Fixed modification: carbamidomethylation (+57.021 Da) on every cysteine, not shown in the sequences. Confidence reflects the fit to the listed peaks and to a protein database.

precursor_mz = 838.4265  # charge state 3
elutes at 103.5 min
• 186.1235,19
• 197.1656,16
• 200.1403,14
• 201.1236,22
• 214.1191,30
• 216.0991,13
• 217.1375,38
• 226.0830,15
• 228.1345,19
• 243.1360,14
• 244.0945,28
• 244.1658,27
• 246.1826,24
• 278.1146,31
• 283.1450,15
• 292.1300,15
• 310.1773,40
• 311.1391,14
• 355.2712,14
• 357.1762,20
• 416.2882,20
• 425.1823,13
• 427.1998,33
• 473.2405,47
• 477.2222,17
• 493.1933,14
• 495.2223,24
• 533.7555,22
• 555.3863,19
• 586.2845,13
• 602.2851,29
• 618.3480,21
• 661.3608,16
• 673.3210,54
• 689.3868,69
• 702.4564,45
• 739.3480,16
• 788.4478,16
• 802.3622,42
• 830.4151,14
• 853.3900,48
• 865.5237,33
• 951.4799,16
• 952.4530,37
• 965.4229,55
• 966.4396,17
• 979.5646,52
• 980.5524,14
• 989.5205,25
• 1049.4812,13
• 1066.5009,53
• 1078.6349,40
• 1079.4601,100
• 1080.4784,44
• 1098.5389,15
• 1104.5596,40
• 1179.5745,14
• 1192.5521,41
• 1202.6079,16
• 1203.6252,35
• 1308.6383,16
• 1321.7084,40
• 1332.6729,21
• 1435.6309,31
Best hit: KILSLFYNVNEINYEAEYYK, probability 99%
Modifications: none
Elemental formula: C119H173N25O35
Monoisotopic mass: 2512.2526 Da
Cleavages seen: 14 of 19
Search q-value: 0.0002
Observed mass: 2512.258 Da
Residues whose order the peaks leave open: K1-L3, S4-L5, N10-E11, Y19-K20
Peak annotations: 310.18 y2 | 355.27 b3 | 357.18 int. NEI | 425.18 int. FYN | 473.24 y3 | 493.19 int. YEAE | 555.39 b5 | 602.29 y4 | 661.36 b11++ | 673.32 y5 | 702.46 b6 | 802.36 y6 | 865.52 b7 | 965.42 y7 | 979.56 b8 | 1078.63 b9 | 1079.46 y8 | 1192.55 y9 | 1321.71 b11 | 1435.63 y11

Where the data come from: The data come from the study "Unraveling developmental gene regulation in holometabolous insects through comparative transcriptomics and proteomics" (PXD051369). The biological material was derived from Bombyx mori. Recorded for this sample: material: whole animal; time: pupa, day 3 post-pupation; stage: pupa. The peptides come from proteins digested with trypsin. Fragmentation: HCD; instrument: Orbitrap Exploris 480.